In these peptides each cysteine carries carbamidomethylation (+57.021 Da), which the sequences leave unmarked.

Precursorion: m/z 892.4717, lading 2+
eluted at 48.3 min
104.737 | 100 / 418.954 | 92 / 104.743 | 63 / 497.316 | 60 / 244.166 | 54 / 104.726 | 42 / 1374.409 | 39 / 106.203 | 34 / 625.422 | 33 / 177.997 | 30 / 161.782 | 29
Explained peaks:
- y2, 244.166
- y4, 497.316
- y5, 625.422
Match: ILNQM(ox)EEGVEKPRPK
Confidence: low, 60%
Lower-ranked matches: something else - low, 40%

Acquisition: Source organism: Bordetella bronchiseptica. Recorded for this sample: material: cells; medium: Stainer-Scholte medium. Digestion was done with trypsin. The instrument was Q Exactive.